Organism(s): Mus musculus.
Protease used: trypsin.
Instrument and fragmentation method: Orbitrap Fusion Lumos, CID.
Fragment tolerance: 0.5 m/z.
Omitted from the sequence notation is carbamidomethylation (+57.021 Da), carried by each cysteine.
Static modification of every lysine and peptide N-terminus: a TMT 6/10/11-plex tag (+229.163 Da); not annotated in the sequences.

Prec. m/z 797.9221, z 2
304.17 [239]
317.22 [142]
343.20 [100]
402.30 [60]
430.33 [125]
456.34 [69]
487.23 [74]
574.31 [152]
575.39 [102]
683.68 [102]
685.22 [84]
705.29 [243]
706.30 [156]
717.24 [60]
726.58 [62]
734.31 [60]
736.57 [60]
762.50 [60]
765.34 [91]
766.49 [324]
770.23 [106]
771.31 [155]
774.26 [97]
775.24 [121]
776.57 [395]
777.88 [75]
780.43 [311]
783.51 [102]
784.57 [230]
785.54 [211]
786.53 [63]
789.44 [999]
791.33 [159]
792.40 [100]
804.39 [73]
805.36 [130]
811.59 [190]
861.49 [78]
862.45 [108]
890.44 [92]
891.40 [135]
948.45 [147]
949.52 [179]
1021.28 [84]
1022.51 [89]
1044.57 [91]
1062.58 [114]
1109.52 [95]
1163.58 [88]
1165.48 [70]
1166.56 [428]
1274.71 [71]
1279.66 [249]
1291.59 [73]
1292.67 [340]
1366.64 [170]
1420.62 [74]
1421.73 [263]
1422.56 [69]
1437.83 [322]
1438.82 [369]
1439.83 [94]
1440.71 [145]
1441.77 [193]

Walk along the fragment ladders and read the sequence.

With m/z 797.9221 and charge 2+, the precursor has a neutral mass of 1593.830 Da.

In the y series, reading runs from the C-terminus and begins at water plus a proton (19.018):
y2 304.17: +285.15 = possibly E + R, or V + W (order not shown)
y ion 734.31: +430.14 = a gap (residues unknown)
y ion 791.33: +57.02 = G
y ion 890.44: +99.11 = V
y ion 1165.48: +275.04 = possibly C(+57.02) + D, or F + Q, or M(+15.99) + Q (order not shown)
What remains between the final y ion and the whole peptide (MH+)? 429.36 = possibly A + E, or L/I + S, or T + V, after taking off the terminal +229.16 (order not shown)

The b ions, taken from the N-terminus, build up from a proton (1.007):
b1 317.22: +316.21 = S with the terminal +229.16
b2 430.33: +113.11 = L/I
b3 487.23: +56.90 = G
b4 574.31: +87.08 = S
b5 705.29: +130.98 = M
b6 804.39: +99.10 = V
b7 861.49: +57.10 = G
b8 948.45: +86.96 = S
b ion 1291.59: +343.14 = a gap (residues unknown)
b ion 1420.62: +129.03 = E
What is left from the last b ion to MH+ less water: 156.21 = R

Combined: SLGSMVGS<343.14>ER. These steps give only the mass of each gap. Leu and Ile weigh the same, so both are written L.

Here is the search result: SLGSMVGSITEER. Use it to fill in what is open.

343.14: ITE, 343.174 by calculation
Whole peptide: calculated 1593.824 Da, measured 1593.830.

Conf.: 0.99
Annotated peaks:
| m/z | ion |
|---|---|
| 304.17 | y2 |
| 317.22 | b1 |
| 402.30 | a2 |
| 430.33 | b2 |
| 487.23 | b3 |
| 574.31 | b4 |
| 705.29 | b5 |
| 717.24 | y6-NH3 |
| 734.31 | y6 |
| 791.33 | y7 |
| 792.40 | y7 13C |
| 804.39 | b6 |
| 861.49 | b7 |
| 890.44 | y8 |
| 948.45 | b8 |
| 1165.48 | y11 |
| 1274.71 | b11-NH3 |
| 1291.59 | b11 |
| 1420.62 | b12 |